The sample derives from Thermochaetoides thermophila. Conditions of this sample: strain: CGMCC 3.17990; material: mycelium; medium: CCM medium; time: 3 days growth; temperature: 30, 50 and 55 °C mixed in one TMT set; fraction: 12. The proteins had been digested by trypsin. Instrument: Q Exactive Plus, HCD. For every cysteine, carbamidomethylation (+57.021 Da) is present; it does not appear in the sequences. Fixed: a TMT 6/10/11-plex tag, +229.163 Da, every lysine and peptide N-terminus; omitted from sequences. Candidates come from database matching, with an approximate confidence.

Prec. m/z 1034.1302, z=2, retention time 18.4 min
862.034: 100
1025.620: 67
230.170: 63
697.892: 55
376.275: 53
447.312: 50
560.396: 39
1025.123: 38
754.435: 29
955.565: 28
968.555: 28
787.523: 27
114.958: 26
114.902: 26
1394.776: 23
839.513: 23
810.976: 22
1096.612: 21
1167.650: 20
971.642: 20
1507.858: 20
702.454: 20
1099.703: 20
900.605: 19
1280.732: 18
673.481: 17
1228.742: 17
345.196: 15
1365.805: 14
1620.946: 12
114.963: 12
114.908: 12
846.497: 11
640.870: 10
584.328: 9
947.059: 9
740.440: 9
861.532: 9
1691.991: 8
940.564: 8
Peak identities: intact tag at 230.170; b1+ at 345.196; y1+ at 376.275; y2+ at 447.312; y3+ at 560.396; b6++ at 584.328; b7++ at 640.870; y4+ at 673.481; b8++ at 697.892; b2+ at 702.454; b9++ at 754.435; y5+ at 787.523; b10++ at 810.976; b3+ at 839.513; b11++ at 846.497; y11++ at 862.034; y6+ at 900.605; a4+ at 940.564; b4+ at 968.555; y7+ at 971.642; prec-H2O++ at 1025.123; prec-NH3++ at 1025.620; b5+ at 1096.612; y8+ at 1099.703; b6+ at 1167.650; y9+ at 1228.742; b7+ at 1280.732; y10+ at 1365.805; b8+ at 1394.776; b9+ at 1507.858; b10+ at 1620.946; b11+ at 1691.991
Ranked matches:
1) DKHEQALNILAK [confident, 99%]
Mods: only the fixed ones | Elemental formula: C84[13C]12H162N21[15N]3O25 | Calculated monoisotopic mass: 2066.2457 Da | Share of listed intensity explained: 87% | Bond coverage: 11 of 11 | Observed mass: 2066.246 Da | Order not fixed by the main ion series: none